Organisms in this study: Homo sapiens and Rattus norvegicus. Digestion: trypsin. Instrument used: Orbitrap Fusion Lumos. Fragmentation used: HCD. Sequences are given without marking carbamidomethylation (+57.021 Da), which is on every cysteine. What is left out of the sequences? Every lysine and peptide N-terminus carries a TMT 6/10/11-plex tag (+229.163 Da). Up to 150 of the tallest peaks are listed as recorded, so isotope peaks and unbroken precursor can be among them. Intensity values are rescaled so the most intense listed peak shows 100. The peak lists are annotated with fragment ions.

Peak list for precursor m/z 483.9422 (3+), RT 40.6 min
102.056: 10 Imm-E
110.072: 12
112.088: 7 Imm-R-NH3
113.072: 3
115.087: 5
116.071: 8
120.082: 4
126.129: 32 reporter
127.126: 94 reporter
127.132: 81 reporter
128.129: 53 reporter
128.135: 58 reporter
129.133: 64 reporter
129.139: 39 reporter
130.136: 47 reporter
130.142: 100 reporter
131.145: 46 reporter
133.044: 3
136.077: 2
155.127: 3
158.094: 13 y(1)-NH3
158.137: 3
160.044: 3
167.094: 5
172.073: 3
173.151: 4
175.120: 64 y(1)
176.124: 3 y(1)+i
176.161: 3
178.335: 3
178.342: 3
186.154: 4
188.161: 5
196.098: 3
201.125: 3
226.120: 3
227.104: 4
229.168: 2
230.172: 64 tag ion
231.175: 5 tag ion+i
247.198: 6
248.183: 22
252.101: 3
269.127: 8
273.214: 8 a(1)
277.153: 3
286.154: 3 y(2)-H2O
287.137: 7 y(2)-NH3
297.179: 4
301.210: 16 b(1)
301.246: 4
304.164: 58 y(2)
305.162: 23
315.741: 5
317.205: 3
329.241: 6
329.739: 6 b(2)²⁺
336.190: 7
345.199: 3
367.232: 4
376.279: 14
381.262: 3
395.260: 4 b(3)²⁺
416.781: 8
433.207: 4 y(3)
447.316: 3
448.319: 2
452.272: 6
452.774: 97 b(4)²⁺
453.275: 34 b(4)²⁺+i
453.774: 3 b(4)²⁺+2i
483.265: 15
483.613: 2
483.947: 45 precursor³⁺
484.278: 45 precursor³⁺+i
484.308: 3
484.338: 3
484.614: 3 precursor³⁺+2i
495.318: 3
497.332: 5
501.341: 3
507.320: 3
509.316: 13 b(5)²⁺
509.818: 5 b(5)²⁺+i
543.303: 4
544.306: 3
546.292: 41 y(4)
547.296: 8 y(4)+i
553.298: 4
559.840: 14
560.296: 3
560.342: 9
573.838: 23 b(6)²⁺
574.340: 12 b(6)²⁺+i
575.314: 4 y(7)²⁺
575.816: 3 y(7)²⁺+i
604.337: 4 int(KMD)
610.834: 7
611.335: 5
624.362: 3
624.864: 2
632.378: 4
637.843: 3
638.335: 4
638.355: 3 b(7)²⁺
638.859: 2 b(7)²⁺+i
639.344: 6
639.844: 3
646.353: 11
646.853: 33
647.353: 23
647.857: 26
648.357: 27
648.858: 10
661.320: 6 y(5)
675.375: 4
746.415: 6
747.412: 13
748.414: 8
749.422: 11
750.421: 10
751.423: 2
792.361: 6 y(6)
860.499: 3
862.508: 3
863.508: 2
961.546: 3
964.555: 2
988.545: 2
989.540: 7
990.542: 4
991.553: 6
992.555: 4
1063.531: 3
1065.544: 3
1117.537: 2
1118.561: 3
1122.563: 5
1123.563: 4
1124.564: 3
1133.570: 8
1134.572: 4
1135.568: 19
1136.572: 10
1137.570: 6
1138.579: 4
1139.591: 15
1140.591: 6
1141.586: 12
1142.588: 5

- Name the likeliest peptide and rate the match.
  1. AKMDLEER | almost certain

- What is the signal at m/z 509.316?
  m/z: 509.316 | Ion: b(5)²⁺ | Description: the first 5 residues (AKMDL), charge 2+

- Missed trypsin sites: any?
  Uncut after K2; total 1.

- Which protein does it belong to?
  Amyloid beta precursor like protein 1 (APLP1, P51693, Homo sapiens), residues 313 to 320; it is shared, with other genes numbering 1.

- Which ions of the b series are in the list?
  b1, b2, b3, b4, b5, b6 and b7.